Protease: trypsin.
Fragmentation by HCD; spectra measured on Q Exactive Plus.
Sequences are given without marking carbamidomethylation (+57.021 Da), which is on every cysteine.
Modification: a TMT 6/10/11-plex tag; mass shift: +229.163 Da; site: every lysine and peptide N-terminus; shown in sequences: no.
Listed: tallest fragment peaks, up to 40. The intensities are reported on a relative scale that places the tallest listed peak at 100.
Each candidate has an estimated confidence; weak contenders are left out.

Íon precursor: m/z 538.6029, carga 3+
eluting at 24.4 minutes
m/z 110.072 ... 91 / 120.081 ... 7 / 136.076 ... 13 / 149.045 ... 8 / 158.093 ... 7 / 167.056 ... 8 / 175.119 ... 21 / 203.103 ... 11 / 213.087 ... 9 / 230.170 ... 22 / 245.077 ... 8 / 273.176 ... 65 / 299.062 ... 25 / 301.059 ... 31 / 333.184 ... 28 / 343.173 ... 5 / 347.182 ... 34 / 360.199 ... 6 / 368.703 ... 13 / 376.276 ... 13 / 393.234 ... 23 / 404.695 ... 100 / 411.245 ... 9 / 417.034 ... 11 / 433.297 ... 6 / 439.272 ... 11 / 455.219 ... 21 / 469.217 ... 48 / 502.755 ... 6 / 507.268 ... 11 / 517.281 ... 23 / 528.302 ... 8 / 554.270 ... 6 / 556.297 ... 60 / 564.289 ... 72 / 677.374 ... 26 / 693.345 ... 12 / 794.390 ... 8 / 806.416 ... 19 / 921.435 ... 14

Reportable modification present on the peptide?
No, there is none to report.

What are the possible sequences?
YYHDEIGFNAR
Assignment confidence: 99%

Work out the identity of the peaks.
110.072 [imm(H)] | 120.081 [imm(F)] | 136.076 [imm(Y)] | 158.093 [y1-NH3] | 175.119 [y1] | 230.170 [whole tag] | 245.077 [int(DE)] | 343.173 [y3-NH3] | 347.182 [b3++] | 360.199 [y3] | 393.234 [b1] | 404.695 [b4++] | 469.217 [b5++] | 507.268 [y4] | 528.302 [a2] | 554.270 [b7++] | 556.297 [b2] | 564.289 [y5] | 677.374 [y6] | 806.416 [y7] | 921.435 [y8]

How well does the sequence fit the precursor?
With a calculated m/z of 538.6018, the error comes to +2.0 ppm.

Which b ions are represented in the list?
b1, b2, b3, b4, b5 and b7.

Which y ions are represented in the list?
y1, y3, y4, y5, y6, y7 and y8.